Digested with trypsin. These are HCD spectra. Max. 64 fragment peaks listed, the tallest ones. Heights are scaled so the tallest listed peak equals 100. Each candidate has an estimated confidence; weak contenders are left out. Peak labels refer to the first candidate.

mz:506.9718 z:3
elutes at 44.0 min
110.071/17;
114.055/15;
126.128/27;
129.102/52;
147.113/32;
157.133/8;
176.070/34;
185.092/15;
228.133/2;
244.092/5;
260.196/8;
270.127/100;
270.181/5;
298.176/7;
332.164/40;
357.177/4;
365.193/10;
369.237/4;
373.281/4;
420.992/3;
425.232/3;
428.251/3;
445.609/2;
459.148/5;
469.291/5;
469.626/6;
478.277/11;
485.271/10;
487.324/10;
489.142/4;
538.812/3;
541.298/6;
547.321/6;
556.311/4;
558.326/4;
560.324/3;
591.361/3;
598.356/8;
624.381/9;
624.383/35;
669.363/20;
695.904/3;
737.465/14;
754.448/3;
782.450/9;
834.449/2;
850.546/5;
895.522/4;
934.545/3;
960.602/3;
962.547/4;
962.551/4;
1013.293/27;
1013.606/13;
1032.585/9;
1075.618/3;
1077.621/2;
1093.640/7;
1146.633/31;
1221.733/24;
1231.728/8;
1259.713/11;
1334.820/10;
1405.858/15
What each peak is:
- y1+ +K, 147.11
- y2+ +L, 260.20
- y3+ +L, 373.28
- y4+ +N, 487.32
- y5+ +H, 624.38
- y6+ +I, 737.47
- y6++, 369.24
- y7+ +L, 850.55
- y9+ +DQ, 1093.64
- y9++, 547.32
- y10+ +K, 1221.73
- y11+ +L, 1334.82
- y11+++, 445.61
- y12+ +A, 1405.86
- y12+++, 469.29
- b1+ +(+42.01)-A, 114.06
- b2+ +A, 185.09
- b3+ +L, 298.18
- b5+ +KD, 541.30
- b6+ +Q, 669.36
- b8+ +LI, 895.52
- b9+ +H, 1032.59
- b10+ +N, 1146.63
- b11+ +L, 1259.71
- y1-H2O+, 129.10
- y9-H2O+, 1075.62
- y9-NH3++, 538.81
- a3+, 270.18
- internal-NL, 228.13
- internal-DQ, 244.09
- internal-DQL, 357.18
- internal-IHN, 365.19
- internal-ALKD, 428.25
- internal-LIHN, 478.28
- internal-LKDQ, 485.27
- H immonium, 110.07
- y12+++ M+1, 469.63
Interpretation: (+42.01)-AALKDQLIHNLLK
Confidence: confident, 99%
Mods: acetylation on the N-terminus
Chemical formula: C69H119N19O19
Theoretical neutral mass: 1517.8930 Da
Matched intensity: 56%
Residues whose order the peaks leave open: none